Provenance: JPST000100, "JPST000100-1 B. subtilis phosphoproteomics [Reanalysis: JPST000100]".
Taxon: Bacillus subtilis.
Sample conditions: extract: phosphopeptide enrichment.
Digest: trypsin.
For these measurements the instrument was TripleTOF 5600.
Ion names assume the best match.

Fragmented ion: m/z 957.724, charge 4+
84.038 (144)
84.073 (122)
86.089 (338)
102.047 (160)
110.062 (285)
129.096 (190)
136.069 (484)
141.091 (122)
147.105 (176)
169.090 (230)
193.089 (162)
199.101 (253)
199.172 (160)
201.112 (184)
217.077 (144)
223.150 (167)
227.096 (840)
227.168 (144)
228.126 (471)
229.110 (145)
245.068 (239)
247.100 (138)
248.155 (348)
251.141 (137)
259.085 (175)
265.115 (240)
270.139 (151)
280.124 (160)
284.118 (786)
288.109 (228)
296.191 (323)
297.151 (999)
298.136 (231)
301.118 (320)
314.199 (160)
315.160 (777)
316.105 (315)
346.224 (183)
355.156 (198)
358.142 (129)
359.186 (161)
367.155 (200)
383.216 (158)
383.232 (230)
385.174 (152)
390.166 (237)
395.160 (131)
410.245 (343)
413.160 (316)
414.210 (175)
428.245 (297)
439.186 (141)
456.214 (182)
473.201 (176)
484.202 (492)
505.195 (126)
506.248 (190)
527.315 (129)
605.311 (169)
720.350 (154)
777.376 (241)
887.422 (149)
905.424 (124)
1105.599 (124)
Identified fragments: y4+ = 506.248, y5+ +V = 605.311, y6+ +D = 720.350, y7+ +G = 777.376, y8+ +Q = 905.424, b3+ +LNS = 315.160, b4+ +L = 428.245, y3-H2O+ = 359.186, y8-H2O+ = 887.422, b3-H2O+ = 297.151, b3-NH3+ = 298.136, b4-H2O+ = 410.245, int PEY = 390.166, int PADEA = 484.202
Proposed sequence: LNSLLPADEAPEYTEGYEGFYHLLSIQGDVEETK
How sure: possible
Neutral mass: 3826.867 Da